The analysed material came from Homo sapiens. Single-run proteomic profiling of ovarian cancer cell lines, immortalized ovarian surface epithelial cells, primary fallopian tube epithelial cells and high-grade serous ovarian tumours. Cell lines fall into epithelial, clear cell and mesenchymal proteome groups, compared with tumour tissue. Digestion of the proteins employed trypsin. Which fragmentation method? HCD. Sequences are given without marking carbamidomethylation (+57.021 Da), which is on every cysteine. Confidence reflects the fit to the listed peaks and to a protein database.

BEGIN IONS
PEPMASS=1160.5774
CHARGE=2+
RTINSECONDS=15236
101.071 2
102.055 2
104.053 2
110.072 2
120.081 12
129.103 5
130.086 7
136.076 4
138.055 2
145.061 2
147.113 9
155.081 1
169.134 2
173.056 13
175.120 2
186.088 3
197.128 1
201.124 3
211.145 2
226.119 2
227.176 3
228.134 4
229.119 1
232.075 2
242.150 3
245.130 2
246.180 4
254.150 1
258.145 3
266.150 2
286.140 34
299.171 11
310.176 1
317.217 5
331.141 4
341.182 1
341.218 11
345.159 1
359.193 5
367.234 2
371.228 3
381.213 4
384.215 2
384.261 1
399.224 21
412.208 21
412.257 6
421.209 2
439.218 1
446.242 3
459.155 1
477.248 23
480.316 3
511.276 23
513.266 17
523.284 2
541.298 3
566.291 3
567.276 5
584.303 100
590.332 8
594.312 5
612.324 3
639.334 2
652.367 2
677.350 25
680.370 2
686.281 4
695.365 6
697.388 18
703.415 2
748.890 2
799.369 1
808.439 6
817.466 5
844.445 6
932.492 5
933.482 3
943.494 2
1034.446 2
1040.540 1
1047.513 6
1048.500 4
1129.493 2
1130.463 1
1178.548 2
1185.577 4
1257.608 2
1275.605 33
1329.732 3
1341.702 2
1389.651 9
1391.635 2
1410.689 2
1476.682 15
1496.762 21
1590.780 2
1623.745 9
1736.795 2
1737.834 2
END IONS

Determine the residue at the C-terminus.
Lysine, written K.

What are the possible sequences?
- [+43.0058]-ELLNALFSNPMDDNLICAVK, confident, 99%

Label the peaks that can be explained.
147.113 = y1 | 246.180 = y2 | 317.217 = y3 | 477.248 = y4 | 590.332 = y5 | 703.415 = y6 | 817.466 = y7 | 932.492 = y8 | 1047.513 = y9 | 1178.548 = y10 | 1275.605 = y11 | 1389.651 = y12 | 1476.682 = y13 | 1623.745 = y14 | 173.056 = b1 | 286.140 = b2 | 399.224 = b3 | 513.266 = b4 | 584.303 = b5 | 697.388 = b6 | 129.103 = y1-18 | 130.086 = y1-17 | 381.213 = b3-18 | 566.291 = b5-18 | 567.276 = b5-17 | 145.061 = a1 | 258.145 = a2 | 371.228 = a3 | 186.088 = internal NA | 227.176 = internal LL | 228.134 = internal LN | 232.075 = internal CA | 299.171 = internal LNA | 331.141 = internal CAV | 341.218 = internal LLN | 345.159 = internal ICA | 412.257 = internal LLNA | 446.242 = internal NALF | 459.155 = internal PMDD | 686.281 = internal PMDDNL | 102.055 = immonium E | 104.053 = immonium M | 120.081 = immonium F

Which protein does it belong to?
Polyadenylate-binding protein-interacting protein 1 (PAIP1, Q9H074), residues 302 to 321.

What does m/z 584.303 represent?
You are looking at b5 at m/z 584.303, which corresponds to the first 5 residues (ELLNA), charge 1+.

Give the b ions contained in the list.
b1, b2, b3, b4, b5 and b6.